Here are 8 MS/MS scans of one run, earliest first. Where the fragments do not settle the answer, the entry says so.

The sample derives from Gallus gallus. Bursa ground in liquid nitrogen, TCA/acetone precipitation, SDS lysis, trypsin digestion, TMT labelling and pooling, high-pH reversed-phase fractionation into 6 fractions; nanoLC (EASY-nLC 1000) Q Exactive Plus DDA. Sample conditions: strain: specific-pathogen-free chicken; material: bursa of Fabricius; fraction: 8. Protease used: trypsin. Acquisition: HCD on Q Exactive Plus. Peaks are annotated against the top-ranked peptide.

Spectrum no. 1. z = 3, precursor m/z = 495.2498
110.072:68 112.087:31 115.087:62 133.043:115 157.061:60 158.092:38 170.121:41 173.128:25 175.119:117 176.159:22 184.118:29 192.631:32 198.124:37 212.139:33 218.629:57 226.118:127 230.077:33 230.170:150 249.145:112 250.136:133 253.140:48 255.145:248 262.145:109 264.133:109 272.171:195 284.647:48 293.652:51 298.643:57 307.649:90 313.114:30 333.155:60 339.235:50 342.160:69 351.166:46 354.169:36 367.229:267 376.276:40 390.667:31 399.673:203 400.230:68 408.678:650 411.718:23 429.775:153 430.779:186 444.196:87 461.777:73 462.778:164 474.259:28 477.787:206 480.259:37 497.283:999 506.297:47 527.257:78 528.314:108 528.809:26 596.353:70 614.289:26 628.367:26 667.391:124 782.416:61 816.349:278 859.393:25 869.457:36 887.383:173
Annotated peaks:
175.119 y(1) +R
272.171 y(2) +P
400.230 y(3) +Q
497.283 y(4) +P
249.145 y(4)²⁺
596.353 y(5) +V
667.391 y(6) +A
782.416 y(7) +D
367.229 b(1) +[TMT6plex]-H
184.118 b(1)²⁺
527.257 b(2) +C[Carbamidomethyl]
264.133 b(2)²⁺
614.289 b(3) +S
307.649 b(3)²⁺
351.166 b(4)²⁺ +S
816.349 b(5) +D
408.678 b(5)²⁺
887.383 b(6) +A
444.196 b(6)²⁺
158.092 y(1)-NH3
255.145 y(2)-NH3
480.259 y(4)-NH3
298.643 b(3)-H2O²⁺
342.160 b(4)-H2O²⁺
399.673 b(5)-H2O²⁺
339.235 a(1)
859.393 a(6)
198.124 int(PQ-CO)
226.118 int(PQ)
110.072 imm H
112.087 imm R-NH3
133.043 imm C(cam)
230.170 intact tag
Suggested sequence: [TMT6plex]-HC[Carbamidomethyl]SSDAVPQPR at M+1
Chance of being right: 0.99
Monoisotopic mass: 1481.7248 Da
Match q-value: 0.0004

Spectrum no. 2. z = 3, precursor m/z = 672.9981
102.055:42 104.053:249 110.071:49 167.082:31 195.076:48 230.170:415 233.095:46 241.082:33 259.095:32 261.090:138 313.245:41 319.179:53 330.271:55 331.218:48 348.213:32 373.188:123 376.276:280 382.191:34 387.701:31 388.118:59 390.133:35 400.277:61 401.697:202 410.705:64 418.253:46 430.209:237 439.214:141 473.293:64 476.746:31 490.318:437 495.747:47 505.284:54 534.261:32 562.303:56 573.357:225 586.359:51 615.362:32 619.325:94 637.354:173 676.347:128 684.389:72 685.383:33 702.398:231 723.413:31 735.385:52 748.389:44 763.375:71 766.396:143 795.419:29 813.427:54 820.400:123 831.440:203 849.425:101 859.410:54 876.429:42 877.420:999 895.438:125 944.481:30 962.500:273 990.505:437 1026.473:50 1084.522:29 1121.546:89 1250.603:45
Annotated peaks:
376.276 y(1) +K[TMT6plex]
490.318 y(2) +N
637.354 y(3) +M[Oxidation]
319.179 y(3)²⁺
766.396 y(4) +E
895.438 y(5) +E
1026.473 y(6) +M
331.218 b(1) +[TMT6plex]-T
418.253 b(2) +S
505.284 b(3) +S
562.303 b(4) +G
619.325 b(5) +G
676.347 b(6) +G
763.375 b(7) +S
820.400 b(8) +G
877.420 b(9) +G
990.505 b(10) +L
1121.546 b(11) +M
473.293 y(2)-NH3
573.357 y(3)-CH4SO
702.398 y(4)-CH4SO
748.389 y(4)-H2O
831.440 y(5)-CH4SO
439.214 y(5)-H2O²⁺
859.410 b(9)-H2O
735.385 a(7)
849.425 a(9)
233.095 int(ME-CO)
241.082 int(EE-H2O)
259.095 int(EE)
261.090 int(ME)
390.133 int(MEE)
102.055 imm E
104.053 imm M
230.170 intact tag
Suggested sequence: [TMT6plex]-TSSGGGSGGLMEEM[Oxidation]NK[TMT6plex] at M+1
Chance of being right: 0.99
Monoisotopic mass: 2014.9705 Da
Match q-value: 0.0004

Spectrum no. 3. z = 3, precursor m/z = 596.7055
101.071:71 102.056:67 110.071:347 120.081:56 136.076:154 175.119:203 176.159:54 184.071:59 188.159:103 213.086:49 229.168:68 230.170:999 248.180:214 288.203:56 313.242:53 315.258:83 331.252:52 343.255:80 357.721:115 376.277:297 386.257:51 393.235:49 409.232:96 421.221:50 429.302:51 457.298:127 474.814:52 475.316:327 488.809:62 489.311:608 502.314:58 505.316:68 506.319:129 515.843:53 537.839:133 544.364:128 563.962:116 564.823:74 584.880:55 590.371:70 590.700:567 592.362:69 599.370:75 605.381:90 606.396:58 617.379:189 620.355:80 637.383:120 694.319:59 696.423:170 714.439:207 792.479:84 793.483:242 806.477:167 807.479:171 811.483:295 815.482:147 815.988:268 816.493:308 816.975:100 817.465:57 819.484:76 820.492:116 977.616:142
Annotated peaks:
376.277 y(1) +K[TMT6plex]
617.379 y(3) +P[Oxidation]Q
714.439 y(4) +P
357.721 y(4)²⁺
811.483 y(5) +P
584.880 y(6)²⁺ +K[TMT6plex]
343.255 b(1) +[TMT6plex]-L
457.298 b(2) +N
620.355 b(3) +Y
977.616 b(4) +K[TMT6plex]
489.311 b(4)²⁺
537.839 b(5)²⁺ +P
599.370 y(3)-H2O
696.423 y(4)-H2O
315.258 a(1)
429.302 a(2)
592.362 a(3)
590.700 p-H2O³⁺
101.071 imm Q
136.076 imm Y
230.170 intact tag
Suggested sequence: [TMT6plex]-LNYK[TMT6plex]PPP[Oxidation]QK[TMT6plex]
Chance of being right: 0.70
Other contenders: anything else (0.30)

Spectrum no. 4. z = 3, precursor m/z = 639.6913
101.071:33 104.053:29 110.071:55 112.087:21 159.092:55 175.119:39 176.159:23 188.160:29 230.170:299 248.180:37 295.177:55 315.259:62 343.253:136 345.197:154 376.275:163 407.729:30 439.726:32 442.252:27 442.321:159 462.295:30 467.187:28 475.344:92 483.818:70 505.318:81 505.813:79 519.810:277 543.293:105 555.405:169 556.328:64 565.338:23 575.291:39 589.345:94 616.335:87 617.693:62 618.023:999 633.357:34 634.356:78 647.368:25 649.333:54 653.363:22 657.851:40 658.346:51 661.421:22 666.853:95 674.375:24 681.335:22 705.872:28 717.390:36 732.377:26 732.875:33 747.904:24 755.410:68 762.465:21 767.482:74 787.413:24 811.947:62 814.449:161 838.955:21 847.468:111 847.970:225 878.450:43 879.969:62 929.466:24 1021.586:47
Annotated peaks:
376.275 y(1) +K[TMT6plex]
505.318 y(2) +E
634.356 y(3) +E
878.450 y(5) +PM[Oxidation]
439.726 y(5)²⁺
575.291 y(7)²⁺ +RD
681.335 y(9)²⁺ +PD
787.413 y(11)²⁺ +VI
343.253 b(1) +[TMT6plex]-L
442.321 b(2) +V
555.405 b(3) +I
767.482 b(5) +PD
462.295 b(6)²⁺ +R
519.810 b(7)²⁺ +D
814.449 y(5)-CH4SO
407.729 y(5)-CH4SO²⁺
543.293 y(7)-CH4SO²⁺
649.333 y(9)-CH4SO²⁺
755.410 y(11)-CH4SO²⁺
1021.586 b(7)-NH3
315.259 a(1)
618.023 p-CH4SO³⁺
633.357 p-H2O³⁺
104.053 imm M
112.087 imm R-NH3
230.170 intact tag
Suggested sequence: [TMT6plex]-LVIPDRDPM[Oxidation]EEK[TMT6plex] at M+1
Chance of being right: 0.90
Other contenders: [TMT6plex]-LVIPDRDP[Oxidation]MEEK[TMT6plex] at M+1 (0.05)
Monoisotopic mass: 1915.0490 Da
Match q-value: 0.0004

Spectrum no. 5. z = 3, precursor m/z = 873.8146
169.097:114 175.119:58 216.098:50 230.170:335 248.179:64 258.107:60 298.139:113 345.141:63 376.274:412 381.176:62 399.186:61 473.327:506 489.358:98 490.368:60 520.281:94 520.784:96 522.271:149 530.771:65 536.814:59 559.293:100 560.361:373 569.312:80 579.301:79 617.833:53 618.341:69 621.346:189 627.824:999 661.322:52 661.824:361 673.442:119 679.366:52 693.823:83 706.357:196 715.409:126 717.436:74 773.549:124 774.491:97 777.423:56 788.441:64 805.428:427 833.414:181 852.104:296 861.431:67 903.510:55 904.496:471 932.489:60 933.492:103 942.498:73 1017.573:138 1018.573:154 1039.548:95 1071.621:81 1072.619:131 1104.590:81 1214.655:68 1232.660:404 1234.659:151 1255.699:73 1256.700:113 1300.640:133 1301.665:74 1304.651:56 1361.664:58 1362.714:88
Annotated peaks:
376.274 y(1) +K[TMT6plex]
473.327 y(2) +P
560.361 y(3) +S
673.442 y(4) +I
774.491 y(5) +T
1071.621 y(8) +PAE
1255.699 y(10) +PS
559.293 b(3) +[TMT6plex]-AEE
706.357 b(4) +F
805.428 b(5) +V
904.496 b(6) +V
1017.573 b(7) +L
1232.660 b(9) +SQ
1214.655 b(9)-H2O
298.139 int(PAE)
345.141 int(SQE)
399.186 int(PAET)
230.170 intact tag
1018.573 b(7) 13C
1072.619 y(8) 13C
1256.700 y(10) 13C
Suggested sequence: [TMT6plex]-AEEFVVLSQEPSPAETISPK[TMT6plex] at M+3
Chance of being right: 0.99
Monoisotopic mass: 2615.4100 Da

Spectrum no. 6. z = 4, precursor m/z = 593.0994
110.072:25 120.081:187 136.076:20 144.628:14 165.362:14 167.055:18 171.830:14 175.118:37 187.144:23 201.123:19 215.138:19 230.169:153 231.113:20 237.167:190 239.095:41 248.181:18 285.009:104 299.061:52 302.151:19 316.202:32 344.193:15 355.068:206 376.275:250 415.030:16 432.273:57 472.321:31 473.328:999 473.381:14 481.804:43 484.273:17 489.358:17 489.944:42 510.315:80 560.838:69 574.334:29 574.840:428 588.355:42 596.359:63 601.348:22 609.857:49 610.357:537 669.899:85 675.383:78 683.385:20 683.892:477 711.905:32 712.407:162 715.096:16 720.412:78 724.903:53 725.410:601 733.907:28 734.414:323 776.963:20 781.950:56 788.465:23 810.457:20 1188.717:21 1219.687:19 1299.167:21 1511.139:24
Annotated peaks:
376.275 y(1) +K[TMT6plex]
473.328 y(2) +P
237.167 y(2)²⁺
588.355 y(3) +D
675.383 y(4) +S
788.465 y(5) +L
432.273 b(3)²⁺ +[TMT6plex]-FK[TMT6plex]E
481.804 b(4)²⁺ +V
510.315 b(5)²⁺ +G
574.840 b(6)²⁺ +E
610.357 b(7)²⁺ +A
683.892 b(8)²⁺ +F
734.414 b(9)²⁺ +T
601.348 b(7)-H2O²⁺
725.410 b(9)-H2O²⁺
781.950 b(10)-H2O²⁺
187.144 int(TI-CO)
201.123 int(LS)
215.138 int(TI)
120.081 imm F
230.169 intact tag
Suggested sequence: [TMT6plex]-FK[TMT6plex]EVGEAFTILSDPK[TMT6plex] at M+1
Chance of being right: 0.99
Monoisotopic mass: 2367.3658 Da
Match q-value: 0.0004

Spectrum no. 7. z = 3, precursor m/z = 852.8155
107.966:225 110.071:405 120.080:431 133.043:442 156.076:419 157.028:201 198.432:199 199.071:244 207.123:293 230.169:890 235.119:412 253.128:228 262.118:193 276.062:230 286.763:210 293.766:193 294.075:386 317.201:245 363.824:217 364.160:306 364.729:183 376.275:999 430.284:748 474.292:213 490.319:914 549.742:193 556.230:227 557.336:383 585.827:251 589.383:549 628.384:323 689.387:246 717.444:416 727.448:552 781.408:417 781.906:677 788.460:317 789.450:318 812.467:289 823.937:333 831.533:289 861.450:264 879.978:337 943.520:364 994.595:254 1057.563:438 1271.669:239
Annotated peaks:
376.275 y(1) +K[TMT6plex]
490.319 y(2) +N
589.383 y(3) +V
717.444 y(4) +Q
317.201 b(1) +[TMT6plex]-S
430.284 b(2) +I
628.384 b(4) +PT
727.448 b(5) +V
943.520 b(7) +SE
1057.563 b(8) +N
861.450 y(12)-H2O²⁺
120.080 imm F
230.169 intact tag
Suggested sequence: [TMT6plex]-SIPTVSENLENFYLQVNK[TMT6plex] at M+3
Chance of being right: 0.80
Other contenders: [TMT6plex]-SIPTVSENLEN[Deamidated]FYLQVNK[TMT6plex] at M+2 (0.05)

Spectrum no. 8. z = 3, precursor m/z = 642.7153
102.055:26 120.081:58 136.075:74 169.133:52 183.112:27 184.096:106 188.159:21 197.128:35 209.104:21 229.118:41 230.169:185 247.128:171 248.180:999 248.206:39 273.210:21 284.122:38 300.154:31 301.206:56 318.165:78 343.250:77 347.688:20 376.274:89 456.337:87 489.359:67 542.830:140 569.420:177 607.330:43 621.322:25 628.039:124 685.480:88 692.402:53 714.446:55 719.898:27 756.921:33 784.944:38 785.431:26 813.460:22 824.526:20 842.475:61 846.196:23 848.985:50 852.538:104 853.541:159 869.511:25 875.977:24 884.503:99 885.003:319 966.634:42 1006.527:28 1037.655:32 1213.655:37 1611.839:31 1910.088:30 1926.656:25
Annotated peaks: -
Suggested sequence: no reliable match